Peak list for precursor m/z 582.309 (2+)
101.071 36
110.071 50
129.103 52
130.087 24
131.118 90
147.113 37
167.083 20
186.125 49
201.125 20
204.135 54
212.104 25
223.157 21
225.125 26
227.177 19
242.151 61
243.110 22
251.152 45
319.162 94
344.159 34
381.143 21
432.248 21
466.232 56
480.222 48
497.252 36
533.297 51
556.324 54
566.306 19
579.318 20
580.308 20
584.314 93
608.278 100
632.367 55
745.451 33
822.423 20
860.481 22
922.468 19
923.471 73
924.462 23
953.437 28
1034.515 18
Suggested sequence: KGGSNVSTGIDK as its M+1 isotope
Est. probability: 80%
Neutral mass: 1162.603 Da (M+1 peak)
Fragment ions:
| m/z | ion |
|---|---|
| 129.103 | y1-H2O |
| 130.087 | y1-NH3 |
| 147.113 | y1 |
| 186.125 | b2 |
| 432.248 | y4 |
| 533.297 | y5 |
| 1034.515 | y11 |

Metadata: The sample comes from Saccharomyces cerevisiae. Sample details: material: mitochondria; genotype: wild type; method: Orbitrap Exploris 480, DDA positive mode. Protein digestion was performed with trypsin. Fragmentation method: HCD.